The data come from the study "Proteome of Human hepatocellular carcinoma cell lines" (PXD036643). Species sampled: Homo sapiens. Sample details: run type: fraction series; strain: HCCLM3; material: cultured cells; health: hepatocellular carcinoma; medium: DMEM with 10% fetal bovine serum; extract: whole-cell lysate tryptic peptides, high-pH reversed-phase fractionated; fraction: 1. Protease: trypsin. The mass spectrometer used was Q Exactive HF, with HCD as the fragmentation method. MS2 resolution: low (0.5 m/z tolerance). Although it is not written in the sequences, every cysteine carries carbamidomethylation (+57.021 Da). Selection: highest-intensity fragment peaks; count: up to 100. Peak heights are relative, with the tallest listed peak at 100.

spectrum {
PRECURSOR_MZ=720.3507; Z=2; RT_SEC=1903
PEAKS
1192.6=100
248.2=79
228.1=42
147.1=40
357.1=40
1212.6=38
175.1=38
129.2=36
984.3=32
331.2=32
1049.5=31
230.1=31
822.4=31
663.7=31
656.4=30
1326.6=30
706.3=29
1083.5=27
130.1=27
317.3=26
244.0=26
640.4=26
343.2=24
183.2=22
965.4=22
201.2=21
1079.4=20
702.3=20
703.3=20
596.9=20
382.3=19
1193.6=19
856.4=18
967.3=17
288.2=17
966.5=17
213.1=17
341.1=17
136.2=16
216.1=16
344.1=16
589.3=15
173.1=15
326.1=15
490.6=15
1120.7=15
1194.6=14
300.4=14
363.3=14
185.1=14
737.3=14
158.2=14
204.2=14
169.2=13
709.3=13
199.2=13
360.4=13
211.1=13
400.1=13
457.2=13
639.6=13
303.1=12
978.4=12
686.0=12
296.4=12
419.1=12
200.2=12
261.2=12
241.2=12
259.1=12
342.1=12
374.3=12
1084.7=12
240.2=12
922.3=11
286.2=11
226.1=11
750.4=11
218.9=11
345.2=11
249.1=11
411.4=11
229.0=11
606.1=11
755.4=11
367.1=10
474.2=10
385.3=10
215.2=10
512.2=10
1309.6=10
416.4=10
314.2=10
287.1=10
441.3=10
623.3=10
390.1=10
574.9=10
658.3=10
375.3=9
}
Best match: INEVQTDVGVDTK plus a sodium ion in place of a proton (+21.982 Da), site not determined
Confidence: 0.90
Precursor neutral mass: 1438.687 Da
Peak assignments:
1192.6,b11
248.2,y2
228.1,b2
147.1,y1
357.1,b3
1212.6,y11
129.2,y1-H2O
984.3,y9
230.1,y2-H2O
822.4,b7
663.7,y12++
1326.6,y12
1083.5,y10
1193.6,b11 isotope
856.4,y8
363.3,y3
211.1,b2-NH3
978.4,b9
1084.7,y10 isotope
755.4,y7
1309.6,y12-NH3